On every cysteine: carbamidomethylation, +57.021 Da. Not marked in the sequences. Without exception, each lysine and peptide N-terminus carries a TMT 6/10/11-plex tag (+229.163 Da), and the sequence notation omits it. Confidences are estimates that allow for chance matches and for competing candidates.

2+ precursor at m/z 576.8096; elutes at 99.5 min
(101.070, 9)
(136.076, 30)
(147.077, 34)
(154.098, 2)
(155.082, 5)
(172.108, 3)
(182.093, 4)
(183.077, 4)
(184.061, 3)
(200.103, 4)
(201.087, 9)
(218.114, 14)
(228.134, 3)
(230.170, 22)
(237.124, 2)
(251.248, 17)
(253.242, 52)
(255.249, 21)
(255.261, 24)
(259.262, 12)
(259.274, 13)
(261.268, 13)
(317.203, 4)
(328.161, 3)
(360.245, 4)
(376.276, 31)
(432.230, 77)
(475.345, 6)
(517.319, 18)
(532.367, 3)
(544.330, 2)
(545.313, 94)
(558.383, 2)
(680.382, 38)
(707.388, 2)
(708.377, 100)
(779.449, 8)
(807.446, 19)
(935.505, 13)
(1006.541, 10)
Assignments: y1 +Q at 147.08, y2 +A at 218.11, b1 +S at 317.20, b2 +D at 432.23, b3 +L at 545.31, b4 +Y at 708.38, b5 +V at 807.45, b6 +Q at 935.51, b7 +A at 1006.54, y2-H2O at 200.10, y2-NH3 at 201.09, y3-H2O at 328.16, a3 at 517.32, a4 at 680.38, a5 at 779.45, VQ internal at 228.13, imm Q at 101.07, imm Y at 136.08, tag ion at 230.17
Top candidate: SDLYVQAQ [0.99]
Calculated monoisotopic mass: 1151.6025 Da | Precursor mass error: +1.8 ppm | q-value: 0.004 | Peptide ends: one end was not made by the enzyme | Residues whose order the peaks leave open: none

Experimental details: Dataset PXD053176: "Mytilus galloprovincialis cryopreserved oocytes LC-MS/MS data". In terms of species, the sample is from Mytilus galloprovincialis. Recorded for this sample: material: oocytes; multiplexed conditions: seawater control, DMSO 1.5 M, ethylene glycol 1.5 M, each cryoprotectant with flash freezing or monitored slow freezing; fraction: 2. Digestion enzyme: trypsin. Spectra were acquired on LTQ Orbitrap Elite.